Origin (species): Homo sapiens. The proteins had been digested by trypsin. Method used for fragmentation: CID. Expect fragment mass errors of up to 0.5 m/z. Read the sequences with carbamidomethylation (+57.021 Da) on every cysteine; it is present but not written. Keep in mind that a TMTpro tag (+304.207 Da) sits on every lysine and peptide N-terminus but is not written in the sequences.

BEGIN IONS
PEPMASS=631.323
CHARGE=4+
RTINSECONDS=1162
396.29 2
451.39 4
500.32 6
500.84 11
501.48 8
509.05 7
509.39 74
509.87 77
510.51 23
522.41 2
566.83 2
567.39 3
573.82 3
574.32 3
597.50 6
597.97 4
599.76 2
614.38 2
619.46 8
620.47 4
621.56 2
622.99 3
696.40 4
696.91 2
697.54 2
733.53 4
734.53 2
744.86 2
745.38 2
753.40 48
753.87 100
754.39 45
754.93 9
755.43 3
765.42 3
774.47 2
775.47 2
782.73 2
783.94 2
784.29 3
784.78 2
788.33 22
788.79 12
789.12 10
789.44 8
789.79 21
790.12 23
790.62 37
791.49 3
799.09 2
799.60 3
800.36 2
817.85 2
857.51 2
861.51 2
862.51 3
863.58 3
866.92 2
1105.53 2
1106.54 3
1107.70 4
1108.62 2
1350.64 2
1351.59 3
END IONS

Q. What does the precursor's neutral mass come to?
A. Multiplying (m/z − 1.00728) by 4 gives a neutral mass of 2521.263 Da.

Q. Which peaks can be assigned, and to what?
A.
451.39  y1
509.39  b6^2 or y6^2
522.41  y2
619.46  y3
620.47  y3 M+1
733.53  y4
734.53  y4 M+1
753.40  y10^2 or b10^2
774.47  b4-NH3

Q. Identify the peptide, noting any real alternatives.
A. SRENPEEDEDQRNPAK
Estimated confidence: 0.99

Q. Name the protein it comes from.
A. Sterol O-acyltransferase 1 (SOAT1, P35610), residues 16 to 31.